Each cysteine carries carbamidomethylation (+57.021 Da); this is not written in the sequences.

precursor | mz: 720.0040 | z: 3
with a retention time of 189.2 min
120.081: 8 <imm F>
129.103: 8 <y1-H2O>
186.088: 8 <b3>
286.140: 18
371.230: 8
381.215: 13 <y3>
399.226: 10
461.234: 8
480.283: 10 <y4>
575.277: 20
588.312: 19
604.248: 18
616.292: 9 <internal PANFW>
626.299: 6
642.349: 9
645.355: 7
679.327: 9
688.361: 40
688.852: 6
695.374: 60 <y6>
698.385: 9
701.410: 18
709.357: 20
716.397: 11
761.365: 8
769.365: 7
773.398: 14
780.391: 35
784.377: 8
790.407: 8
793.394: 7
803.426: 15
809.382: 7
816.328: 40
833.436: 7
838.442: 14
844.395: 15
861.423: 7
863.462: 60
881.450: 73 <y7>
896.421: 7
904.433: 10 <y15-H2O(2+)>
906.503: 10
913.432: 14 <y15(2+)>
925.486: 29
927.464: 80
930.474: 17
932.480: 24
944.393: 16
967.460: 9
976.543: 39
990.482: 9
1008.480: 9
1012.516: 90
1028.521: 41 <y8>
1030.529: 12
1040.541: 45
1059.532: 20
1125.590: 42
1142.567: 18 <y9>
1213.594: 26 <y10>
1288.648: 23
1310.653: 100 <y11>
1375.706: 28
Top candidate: GGAM(+15.99)EEEKPANFWSQVFSK (very strong)
Molecular formula: C96H140N24O31S | Intensity explained: 28% | Observed mass: 2156.990 Da | Residues whose order the peaks leave open: G1-A3, E5-K8, S14-Q15, F17-K19
Probable co-eluting peptide: GLDILFASM(+15.99)NITK, 2+, precursor 719.89. Ions: b3 286.140, b4 399.226, y6 709.357, y7 780.391, y8 927.464, y9 1040.541

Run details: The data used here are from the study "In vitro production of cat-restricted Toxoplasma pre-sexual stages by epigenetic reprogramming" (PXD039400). Species in the dataset: Homo sapiens and Toxoplasma gondii RH. Experimental condition: strain: RH AP2XII-1 mAID / AP2XI-2 mAID; material: infected human foreskin fibroblast cells; genotype: AP2XII-1 and AP2XI-2 conditional double knockdown (auxin-inducible degron); treatment: indole-3-acetic acid (AP2 depletion); time: 48 h; medium: DMEM with 10% fetal bovine serum. Cleaved with trypsin. Source instrument: Q Exactive HF.